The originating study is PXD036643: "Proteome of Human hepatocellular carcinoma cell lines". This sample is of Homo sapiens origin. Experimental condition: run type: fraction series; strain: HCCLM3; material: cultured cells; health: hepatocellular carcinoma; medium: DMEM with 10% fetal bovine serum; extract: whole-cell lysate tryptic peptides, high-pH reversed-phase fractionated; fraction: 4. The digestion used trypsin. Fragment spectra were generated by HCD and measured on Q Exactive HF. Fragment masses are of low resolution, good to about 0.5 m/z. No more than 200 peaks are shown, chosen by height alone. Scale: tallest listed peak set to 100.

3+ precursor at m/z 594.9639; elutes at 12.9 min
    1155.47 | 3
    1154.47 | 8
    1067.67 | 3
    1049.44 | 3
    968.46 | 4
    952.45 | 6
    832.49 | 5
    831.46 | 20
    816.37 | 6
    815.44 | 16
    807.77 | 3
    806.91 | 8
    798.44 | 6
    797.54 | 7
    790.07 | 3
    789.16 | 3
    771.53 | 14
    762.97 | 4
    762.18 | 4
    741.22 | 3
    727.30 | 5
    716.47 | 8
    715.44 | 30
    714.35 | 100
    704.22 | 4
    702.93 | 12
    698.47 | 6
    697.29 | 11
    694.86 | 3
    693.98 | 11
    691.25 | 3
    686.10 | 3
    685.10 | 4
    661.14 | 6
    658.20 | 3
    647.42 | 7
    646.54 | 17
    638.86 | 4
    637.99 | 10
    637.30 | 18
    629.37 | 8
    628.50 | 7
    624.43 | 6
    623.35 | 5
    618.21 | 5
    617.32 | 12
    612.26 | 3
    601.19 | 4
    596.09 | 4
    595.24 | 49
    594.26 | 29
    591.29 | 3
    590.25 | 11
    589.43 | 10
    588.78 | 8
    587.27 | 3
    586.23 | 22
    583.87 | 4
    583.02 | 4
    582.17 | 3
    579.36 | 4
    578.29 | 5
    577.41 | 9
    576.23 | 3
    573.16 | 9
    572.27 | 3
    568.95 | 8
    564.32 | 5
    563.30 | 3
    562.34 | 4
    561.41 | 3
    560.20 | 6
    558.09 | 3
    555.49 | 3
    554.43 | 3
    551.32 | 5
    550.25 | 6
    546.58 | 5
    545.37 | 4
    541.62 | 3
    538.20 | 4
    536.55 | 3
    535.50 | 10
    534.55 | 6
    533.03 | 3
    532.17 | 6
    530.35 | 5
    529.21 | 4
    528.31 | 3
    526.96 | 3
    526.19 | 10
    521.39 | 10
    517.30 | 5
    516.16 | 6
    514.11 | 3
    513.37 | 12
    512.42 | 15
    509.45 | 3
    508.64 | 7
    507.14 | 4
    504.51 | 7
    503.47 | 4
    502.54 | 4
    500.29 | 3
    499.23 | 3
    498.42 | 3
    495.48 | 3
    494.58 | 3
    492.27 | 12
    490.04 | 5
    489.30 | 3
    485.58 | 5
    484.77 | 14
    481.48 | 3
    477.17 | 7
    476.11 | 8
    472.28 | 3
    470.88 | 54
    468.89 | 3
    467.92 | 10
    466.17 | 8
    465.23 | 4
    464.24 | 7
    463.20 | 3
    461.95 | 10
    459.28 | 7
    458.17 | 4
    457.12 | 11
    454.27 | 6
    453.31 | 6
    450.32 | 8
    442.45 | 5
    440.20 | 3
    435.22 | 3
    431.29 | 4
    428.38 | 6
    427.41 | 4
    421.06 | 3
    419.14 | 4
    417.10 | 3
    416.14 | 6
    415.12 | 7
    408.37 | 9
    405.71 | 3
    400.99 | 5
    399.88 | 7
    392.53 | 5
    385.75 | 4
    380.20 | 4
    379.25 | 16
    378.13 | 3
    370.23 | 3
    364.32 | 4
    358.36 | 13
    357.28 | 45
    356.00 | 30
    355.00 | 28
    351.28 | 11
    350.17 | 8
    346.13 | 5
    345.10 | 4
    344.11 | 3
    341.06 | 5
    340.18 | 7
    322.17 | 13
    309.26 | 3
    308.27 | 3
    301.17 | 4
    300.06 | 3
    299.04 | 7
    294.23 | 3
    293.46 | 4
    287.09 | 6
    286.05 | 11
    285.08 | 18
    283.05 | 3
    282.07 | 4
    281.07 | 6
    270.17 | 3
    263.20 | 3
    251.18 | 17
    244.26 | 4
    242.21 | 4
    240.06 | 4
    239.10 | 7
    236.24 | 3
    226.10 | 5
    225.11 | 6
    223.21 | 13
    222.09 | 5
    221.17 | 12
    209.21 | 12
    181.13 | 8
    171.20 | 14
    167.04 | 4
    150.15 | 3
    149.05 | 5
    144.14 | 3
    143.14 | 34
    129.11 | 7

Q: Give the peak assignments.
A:
143.14: a2
171.20: b2
242.21: b3
244.26: y2
357.28: b10+++
379.25: b4
380.20: b4 isotope
408.37: y7++
467.92: y8-H2O++
484.77: b9++
492.27: b5
535.50: b10++
568.95: y10-H2O++
617.32: y5
618.21: y5 isotope
629.37: b6
646.54: y11++
693.98: y12-H2O++
702.93: y12++
714.35: y6
715.44: y6 isotope
771.53: y13++
815.44: y7
816.37: y7 isotope
831.46: b8
832.49: b8 isotope
968.46: b9
1154.47: y10
1155.47: y10 isotope

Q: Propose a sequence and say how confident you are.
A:
  GIAHLHSDHTPC[Carbamidomethyl]GRPK [99%]

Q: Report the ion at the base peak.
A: The annotation at m/z 714.35 is y6, which stands for the last 6 residues (PCGRPK), charge 1+.

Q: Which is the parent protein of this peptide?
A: TGF-beta receptor type-2 (TGFBR2, P37173), residues 357 to 372.